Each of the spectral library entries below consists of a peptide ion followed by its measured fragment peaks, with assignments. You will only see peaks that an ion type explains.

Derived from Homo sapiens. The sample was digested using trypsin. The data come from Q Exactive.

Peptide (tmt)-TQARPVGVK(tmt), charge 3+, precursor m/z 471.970
532.366[100] y3+ | 230.170[88] whole tag | 728.487[73] y5+ | 669.388[65] b4-NH3+ | 459.277[59] b2+ | 376.276[58] y1+
530.314[32] b3+ | 631.434[30] y4+ | 169.134[28] internal PV-CO | 331.218[28] b1+ | 686.415[22] b4+ | 112.087[18] R-NH3 immonium
475.344[16] y2+ | 383.724[13] b5-NH3++ | 502.318[13] a3+ | 922.530[10] b7-NH3+ | 1083.683[9] y8+ | 470.283[9] b7++
303.223[9] a1+ | 254.150[9] internal PVG | 867.562[8] y6-NH3+ | 431.282[8] a2+ | 197.129[8] internal PV | 513.288[8] b3-NH3+
519.817[6] b8++
Posterior probability: 0.99

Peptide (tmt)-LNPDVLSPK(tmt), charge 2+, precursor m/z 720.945
473.329[100] y2+ | 230.170[41] whole tag | 457.297[30] b2+ | 429.302[29] a2+ | 376.276[11] y1+ | 968.561[10] b7+
984.591[8] y7+ | 554.350[3] b3+ | 512.271[3] internal PDVLS | 455.319[1] y2-H2O+ | 298.176[1] internal LSP | 887.540[1] y6+
Posterior probability: 0.90

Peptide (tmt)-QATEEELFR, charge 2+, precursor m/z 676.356
917.442[100] b6+ | 230.170[89] whole tag | 175.119[82] y1+ | 788.399[60] b5+ | 994.485[51] y8+ | 358.229[46] b1+
659.356[42] b4+ | 120.081[39] F immonium | 330.233[36] a1+ | 435.271[33] y3+ | 158.092[28] y1-NH3+ | 305.161[25] y2-NH3+
1030.525[24] b7+ | 564.314[24] y4+ | 102.055[23] E immonium | 429.266[23] b2+ | 693.357[21] y5+ | 923.442[19] y7+
889.448[18] a6+ | 530.315[16] b3+ | 822.396[12] y6+ | 322.188[10] y2+ | 1002.527[9] a7+ | 231.096[9] internal TE
418.246[8] y3-NH3+ | 401.275[8] a2+ | 388.135[8] internal EEE | 112.087[7] R-NH3 immonium | 259.092[7] internal EE
Posterior probability: 0.99

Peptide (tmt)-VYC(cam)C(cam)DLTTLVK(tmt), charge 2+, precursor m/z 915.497
230.170[100] whole tag | 376.276[44] y1+ | 927.393[30] b5+ | 329.239[25] b1+ | 301.244[21] a1+ | 475.345[12] y2+
492.302[10] b2+ | 1040.480[8] b6+ | 436.095[7] internal C(cam)C(cam)D | 1141.529[6] b7+ | 689.476[5] y4+ | 790.526[5] y5+
588.429[5] y3+ | 652.332[4] b3+ | 1123.514[4] b7-H2O+ | 903.610[4] y6+ | 1224.561[4] b8-H2O+ | 1242.574[4] b8+
812.363[3] b4+ | 784.370[2] a4+ | 624.337[2] a3+ | 599.158[2] internal YC(cam)C(cam)D | 1501.763[2] y10+
Posterior probability: 0.99

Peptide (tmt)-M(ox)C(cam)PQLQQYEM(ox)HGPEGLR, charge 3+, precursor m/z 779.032
537.237[100] b2+ | 628.342[99] y6+ | 698.349[82] b4-CH4SO+ | 473.238[82] b2-CH4SO+ | 762.347[78] b4+ | 110.071[58] H immonium
765.401[58] y7+ | 811.434[46] b5-CH4SO+ | 230.170[44] whole tag | 345.225[44] y3+ | 848.438[43] y8-CH4SO+ | 175.119[40] y1+
571.320[39] y5+ | 977.479[38] y9-CH4SO+ | 226.119[38] internal PQ | 136.076[35] Y immonium | 1140.544[35] y10-CH4SO+ | 101.070[25] Q immonium
939.491[24] b6-CH4SO+ | 377.205[20] b1+ | 875.432[19] b5+ | 611.314[16] y6-NH3+ | 1268.603[14] y11-CH4SO+ | 509.242[11] a2+
734.355[11] a4+ | 242.150[10] internal QL | 1067.546[9] b7-CH4SO+ | 328.198[8] y3-NH3+ | 284.124[8] internal GPE | 1003.488[8] b6+
847.436[8] a5+ | 386.149[8] internal C(cam)PQ | 748.377[8] y7-NH3+ | 195.088[7] internal HG
Posterior probability: 0.99